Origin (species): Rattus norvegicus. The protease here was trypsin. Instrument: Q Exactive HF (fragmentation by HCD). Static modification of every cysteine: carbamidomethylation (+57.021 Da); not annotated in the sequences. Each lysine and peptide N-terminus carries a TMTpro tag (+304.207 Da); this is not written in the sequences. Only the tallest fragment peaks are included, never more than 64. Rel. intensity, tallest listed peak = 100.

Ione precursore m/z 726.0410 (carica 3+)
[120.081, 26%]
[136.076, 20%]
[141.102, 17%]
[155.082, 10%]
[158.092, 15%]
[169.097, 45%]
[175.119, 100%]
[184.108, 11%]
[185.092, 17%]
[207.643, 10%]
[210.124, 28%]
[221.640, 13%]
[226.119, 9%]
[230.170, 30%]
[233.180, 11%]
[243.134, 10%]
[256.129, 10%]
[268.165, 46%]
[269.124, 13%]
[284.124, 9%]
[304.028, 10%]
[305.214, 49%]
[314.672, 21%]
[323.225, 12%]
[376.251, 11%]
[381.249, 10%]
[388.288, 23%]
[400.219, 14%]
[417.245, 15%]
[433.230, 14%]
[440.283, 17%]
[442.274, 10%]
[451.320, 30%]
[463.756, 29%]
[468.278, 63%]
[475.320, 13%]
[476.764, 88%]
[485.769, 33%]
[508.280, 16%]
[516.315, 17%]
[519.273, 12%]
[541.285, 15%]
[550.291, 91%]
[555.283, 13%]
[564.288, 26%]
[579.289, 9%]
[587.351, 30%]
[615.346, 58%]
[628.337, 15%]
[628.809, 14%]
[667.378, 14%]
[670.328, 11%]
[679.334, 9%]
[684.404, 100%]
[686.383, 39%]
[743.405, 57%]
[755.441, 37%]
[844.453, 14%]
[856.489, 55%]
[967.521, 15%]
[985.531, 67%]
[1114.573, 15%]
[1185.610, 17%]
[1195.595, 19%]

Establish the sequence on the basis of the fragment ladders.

In neutral form, the 3+ precursor at m/z 726.0410 has a mass of 2175.101 Da.

y ladder from the C-terminus, baseline water + proton = 19.018:
y1 175.119: +156.101 = R
y3 417.245: +242.126 = possibly E + L/I (order not shown)
y4 516.315: +99.070 = V
y5 587.351: +71.036 = A
y6 684.404: +97.053 = P
y7 755.441: +71.037 = A
y8 856.489: +101.048 = T
y9 985.531: +129.042 = E
y10 1114.573: +129.042 = E
y11 1185.610: +71.037 = A
From the last y ion up to MH+: 990.50 = a gap, not read here

Start at 1.007 (a proton) and follow the b series from the N-terminus:
b1 468.278: +467.271 = Y with the terminal +304.21
b2 615.346: +147.068 = F
b3 686.383: +71.037 = A
b4 743.405: +57.022 = G
b5 844.453: +101.048 = T

Across the two ladders, b 844.453 to the complement of y 1185.610: 147.05 = M(+15.99)

So far the sequence reads YFAGTM(ox)AEETAPAV[242.126]R, with masses in place of the unread parts.

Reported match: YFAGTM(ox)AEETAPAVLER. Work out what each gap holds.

LE weighs 242.127, for the gap of 242.126.
Whole peptide: calculated 2175.084 Da, measured 2175.101.

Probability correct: 0.90
Peaks accounted for: {"120.081": "Imm-F", "136.076": "Imm-Y", "141.102": "int AP-CO", "158.092": "y1-NH3", "169.097": "int AP", "175.119": "y1", "243.134": "int LE", "268.165": "int PAV", "305.214": "intact tag", "381.249": "int PAVL", "400.219": "y3-NH3", "417.245": "y3", "440.283": "a1", "468.278": "b1", "516.315": "y4", "587.351": "y5", "615.346": "b2", "667.378": "y6-NH3", "684.404": "y6", "686.383": "b3", "743.405": "b4", "755.441": "y7", "844.453": "b5", "856.489": "y8", "967.521": "y9-H2O", "985.531": "y9", "1114.573": "y10", "1185.610": "y11"}